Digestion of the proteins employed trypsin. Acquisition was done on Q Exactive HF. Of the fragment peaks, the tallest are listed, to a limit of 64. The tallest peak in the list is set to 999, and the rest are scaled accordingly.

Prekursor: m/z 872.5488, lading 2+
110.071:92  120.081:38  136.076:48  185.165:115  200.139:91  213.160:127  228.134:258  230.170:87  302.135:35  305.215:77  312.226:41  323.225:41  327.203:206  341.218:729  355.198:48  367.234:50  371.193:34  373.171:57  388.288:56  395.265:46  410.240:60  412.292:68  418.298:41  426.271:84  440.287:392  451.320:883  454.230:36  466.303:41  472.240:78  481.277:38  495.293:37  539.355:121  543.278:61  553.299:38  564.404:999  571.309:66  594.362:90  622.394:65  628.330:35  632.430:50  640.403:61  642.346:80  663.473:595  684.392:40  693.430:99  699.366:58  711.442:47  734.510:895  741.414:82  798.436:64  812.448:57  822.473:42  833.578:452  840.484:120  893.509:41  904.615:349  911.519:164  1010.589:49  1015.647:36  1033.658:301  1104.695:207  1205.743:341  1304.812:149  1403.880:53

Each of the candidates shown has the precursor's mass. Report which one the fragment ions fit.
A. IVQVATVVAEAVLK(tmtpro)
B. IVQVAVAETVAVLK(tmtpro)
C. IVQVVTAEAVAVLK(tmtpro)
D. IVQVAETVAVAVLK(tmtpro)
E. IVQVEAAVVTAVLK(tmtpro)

Select C (IVQVVTAEAVAVLK(tmtpro)). Count of matched b and y ions: 12 for A, 12 for B, 20 for C, 15 for D and 10 for E.

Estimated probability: 99%
Labelled peaks: 451.32 = y1, 564.40 = y2, 663.47 = y3, 734.51 = y4, 833.58 = y5, 904.62 = y6, 1033.66 = y7, 1104.70 = y8, 1205.74 = y9, 1304.81 = y10, 1403.88 = y11, 213.16 = b2, 341.22 = b3, 440.29 = b4, 539.36 = b5, 640.40 = b6, 711.44 = b7, 840.48 = b8, 911.52 = b9, 1010.59 = b10, 1015.65 = y7-H2O, 622.39 = b6-H2O, 693.43 = b7-H2O, 822.47 = b8-H2O, 893.51 = b9-H2O, 185.17 = a2, 412.29 = a4, 200.14 = internal VQ-CO, 228.13 = internal VQ, 302.14 = internal TAE, 327.20 = internal VQV, 371.19 = internal AEAV, 373.17 = internal TAEA, 426.27 = internal VQVV, 305.22 = whole tag